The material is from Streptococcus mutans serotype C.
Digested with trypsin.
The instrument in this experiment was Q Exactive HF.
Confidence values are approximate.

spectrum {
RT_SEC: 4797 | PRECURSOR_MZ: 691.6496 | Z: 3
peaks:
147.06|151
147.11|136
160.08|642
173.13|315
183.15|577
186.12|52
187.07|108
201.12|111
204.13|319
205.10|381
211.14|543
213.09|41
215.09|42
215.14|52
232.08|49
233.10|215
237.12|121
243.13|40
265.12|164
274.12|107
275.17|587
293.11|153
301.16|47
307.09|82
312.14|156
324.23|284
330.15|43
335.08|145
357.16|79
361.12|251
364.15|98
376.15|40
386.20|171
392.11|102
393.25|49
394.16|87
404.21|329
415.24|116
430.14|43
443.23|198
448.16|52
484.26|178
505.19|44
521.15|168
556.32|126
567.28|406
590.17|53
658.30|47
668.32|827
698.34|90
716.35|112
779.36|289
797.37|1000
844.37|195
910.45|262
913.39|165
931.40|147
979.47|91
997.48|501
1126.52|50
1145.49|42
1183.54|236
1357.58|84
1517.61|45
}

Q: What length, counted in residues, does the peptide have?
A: It contains 18 residues.

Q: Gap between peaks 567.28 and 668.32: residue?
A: The peaks are 101.04 apart, matching threonine (T) with residue mass 101.05.

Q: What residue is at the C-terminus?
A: Lysine, i.e. K.

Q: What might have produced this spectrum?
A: MTPILC[Carbamidomethyl]C[Propionamide]GESLETYEAGK, probability 90%

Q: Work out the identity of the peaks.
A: y1 = 147.11 | internal SL-CO = 173.13 | internal PI-CO = 183.15 | y2-H2O = 186.12 | internal GE = 187.07 | internal SL = 201.12 | y2 = 204.13 | a2 = 205.10 | internal PI = 211.14 | b2-H2O = 215.09 | internal LE-CO = 215.14 | internal C[Propionamide]G = 232.08 | b2 = 233.10 | internal TY-CO = 237.12 | internal LE = 243.13 | internal TY = 265.12 | internal LC[Carbamidomethyl] = 274.12 | y3 = 275.17 | internal YE = 293.11 | internal C[Carbamidomethyl]C[Propionamide]-CO = 307.09 | b3-H2O = 312.14 | internal PIL = 324.23 | b3 = 330.15 | internal C[Carbamidomethyl]C[Propionamide] = 335.08 | internal C[Propionamide]GE = 361.12 | internal YEA = 364.15 | internal ETY-H2O = 376.15 | y4-H2O = 386.20 | internal C[Carbamidomethyl]C[Propionamide]G = 392.11 | internal ETY = 394.16 | y4 = 404.21 | a4 = 415.24 | b4 = 443.23 | internal PILC[Carbamidomethyl] = 484.26 | internal LC[Carbamidomethyl]C[Propionamide]G = 505.19 | internal C[Carbamidomethyl]C[Propionamide]GE = 521.15 | b5 = 556.32 | y5 = 567.28 | internal PILC[Carbamidomethyl]C[Propionamide] = 658.30 | y6 = 668.32 | b6-H2O = 698.34 | b6 = 716.35 | y7-H2O = 779.36 | y7 = 797.37 | y8 = 910.45 | y9-H2O = 979.47 | y9 = 997.48 | y10 = 1126.52 | b10-H2O = 1145.49 | y11 = 1183.54 | y12 = 1357.58